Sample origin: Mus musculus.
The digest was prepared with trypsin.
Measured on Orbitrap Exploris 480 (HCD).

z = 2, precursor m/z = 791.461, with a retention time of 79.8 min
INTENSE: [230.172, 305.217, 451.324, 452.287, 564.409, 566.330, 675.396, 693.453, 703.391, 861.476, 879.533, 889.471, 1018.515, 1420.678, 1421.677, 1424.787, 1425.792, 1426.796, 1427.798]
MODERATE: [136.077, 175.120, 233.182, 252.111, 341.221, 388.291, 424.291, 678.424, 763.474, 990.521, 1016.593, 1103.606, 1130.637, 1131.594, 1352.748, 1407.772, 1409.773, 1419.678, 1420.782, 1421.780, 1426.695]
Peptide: (+304.21)-FNHWELK(+304.21) 99%
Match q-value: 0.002 | Source protein: Bifunctional glutamate/proline--tRNA ligase (Eprs1, Q8CGC7) | Position in protein: 1355-1361 | Species: Mus musculus | Measured neutral mass: 1580.907 Da | Order not shown by the fragments: none
Assignments: y1 +K(+304.21) 451.324, y2 +L 564.409, y3 +E 693.453, y4 +W 879.533, y5 +H 1016.593, y6 +N 1130.637, b1 +(+304.21)-F 452.287, b2 +N 566.330, b3 +H 703.391, b4 +W 889.471, b5 +E 1018.515, b6 +L 1131.594, a1 424.291, a3 675.396, a4 861.476, a5 990.521, a6 1103.606, internal NH 252.111, cleaved tag 305.217